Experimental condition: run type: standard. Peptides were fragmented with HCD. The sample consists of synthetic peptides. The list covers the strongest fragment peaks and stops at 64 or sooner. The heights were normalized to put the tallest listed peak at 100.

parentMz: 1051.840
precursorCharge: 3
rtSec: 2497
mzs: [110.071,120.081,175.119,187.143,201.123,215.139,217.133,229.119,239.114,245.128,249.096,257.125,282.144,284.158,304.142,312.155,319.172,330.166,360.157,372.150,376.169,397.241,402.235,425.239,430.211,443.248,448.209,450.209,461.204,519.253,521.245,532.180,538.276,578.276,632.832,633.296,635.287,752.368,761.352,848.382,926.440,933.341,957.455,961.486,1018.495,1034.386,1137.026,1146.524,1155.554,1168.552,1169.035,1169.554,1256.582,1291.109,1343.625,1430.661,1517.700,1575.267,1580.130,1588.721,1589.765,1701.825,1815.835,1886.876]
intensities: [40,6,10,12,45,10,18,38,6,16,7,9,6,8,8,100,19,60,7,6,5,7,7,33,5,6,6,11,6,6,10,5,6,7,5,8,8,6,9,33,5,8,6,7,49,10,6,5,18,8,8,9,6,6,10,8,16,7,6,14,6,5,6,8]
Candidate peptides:
* DLTLMPFPSHQANLASSSTHGISQNAESGR | 99%
PTMs: none | Theoretical neutral mass: 3152.4945 Da | Cleavages seen: 22 of 29 | Observed mass: 3152.498 Da
Ions assigned: 175.119 -> y1; 319.172 -> y3; 448.209 -> y4; 519.253 -> y5; 633.296 -> y6; 761.352 -> y7; 848.382 -> y8; 961.486 -> y9; 1018.495 -> y10; 1155.554 -> y11; 578.276 -> y11(2+); 1256.582 -> y12; 1343.625 -> y13; 1430.661 -> y14; 1517.700 -> y15; 1588.721 -> y16; 1701.825 -> y17; 1815.835 -> y18; 1886.876 -> y19; 1168.552 -> y23(2+); 229.119 -> b2; 330.166 -> b3; 443.248 -> b4; 430.211 -> y4-H2O; 312.155 -> b3-H2O; 425.239 -> b4-H2O; 201.123 -> a2; 187.143 -> LT-CO internal; 215.139 -> LT internal; 217.133 -> PF-CO internal; 239.114 -> TH internal; 245.128 -> PF internal; 376.169 -> MPF internal; 450.209 -> PSHQ internal; 521.245 -> PSHQA internal; 635.287 -> PSHQAN internal; 110.071 -> H immonium; 120.081 -> F immonium